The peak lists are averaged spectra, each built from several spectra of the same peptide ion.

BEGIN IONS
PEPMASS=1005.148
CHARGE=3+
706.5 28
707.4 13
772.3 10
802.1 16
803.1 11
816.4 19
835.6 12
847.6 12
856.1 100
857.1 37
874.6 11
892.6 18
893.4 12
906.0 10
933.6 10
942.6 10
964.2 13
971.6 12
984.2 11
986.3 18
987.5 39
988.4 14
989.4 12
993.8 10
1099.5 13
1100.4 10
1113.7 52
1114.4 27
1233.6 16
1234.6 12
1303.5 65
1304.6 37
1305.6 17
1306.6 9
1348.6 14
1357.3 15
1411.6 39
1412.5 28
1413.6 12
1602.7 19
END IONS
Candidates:
#1 ASLKEDSTQEDVPAMPALENAGTEEVGPK (60%)
Fragment assignments: y8 (816.4), y14 (1411.6), y14 2+ (706.5), y15 2+ (772.3), y17 2+ (856.1), b12 (1303.5), b15 (1602.7), b15 2+ (802.1), b18 2+ (942.6), b21 2+ (1099.5), b26 2+ (1357.3), b18-H2O 2+ (933.6), b12 M+1 (1304.6), y14 M+1 (1412.5)

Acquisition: Sample organism: Rattus norvegicus. Fragment ions were generated by CID. Fragment m/z values are accurate only to about 0.5.